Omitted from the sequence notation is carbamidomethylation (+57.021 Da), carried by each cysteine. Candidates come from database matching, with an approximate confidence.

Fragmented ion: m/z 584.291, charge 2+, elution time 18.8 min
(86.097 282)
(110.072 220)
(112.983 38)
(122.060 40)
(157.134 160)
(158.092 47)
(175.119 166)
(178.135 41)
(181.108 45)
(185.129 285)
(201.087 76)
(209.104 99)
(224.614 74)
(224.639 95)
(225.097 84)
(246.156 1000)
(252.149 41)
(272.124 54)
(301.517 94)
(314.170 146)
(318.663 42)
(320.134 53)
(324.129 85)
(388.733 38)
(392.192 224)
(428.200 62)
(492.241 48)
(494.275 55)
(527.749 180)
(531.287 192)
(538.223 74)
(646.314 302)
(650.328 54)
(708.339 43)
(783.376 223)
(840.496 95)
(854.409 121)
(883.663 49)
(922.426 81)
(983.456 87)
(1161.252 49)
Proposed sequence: IAEAHDAVDAR, probability 99%
Formula: C48H78N16O18
Theoretical neutral mass: 1166.5680 Da
Explained intensity: 79%
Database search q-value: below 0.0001
Protein match: Geranylgeranyl reductase family protein (OGH68_04190, A0ABY6I3Z7)
Taxon: Streptomyces peucetius
What each peak is: 86.097 [L/I immonium], 110.072 [H immonium], 157.134 [a2], 158.092 [y1-NH3], 175.119 [y1], 181.108 [internal AH-CO], 185.129 [b2], 201.087 [internal AE], 209.104 [internal AH], 246.156 [y2], 272.124 [internal AEA], 314.170 [b3], 324.129 [internal AHD], 392.192 [y7^2+], 527.749 [y10^2+], 531.287 [y5], 646.314 [y6], 708.339 [b7], 783.376 [y7], 854.409 [y8], 922.426 [b9], 983.456 [y9]

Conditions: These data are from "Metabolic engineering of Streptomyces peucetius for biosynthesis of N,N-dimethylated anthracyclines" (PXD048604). Sample: Streptomyces peucetius subsp. caesius. Digest: trypsin. The mass spectrometer used was Q Exactive HF, with HCD as the fragmentation method.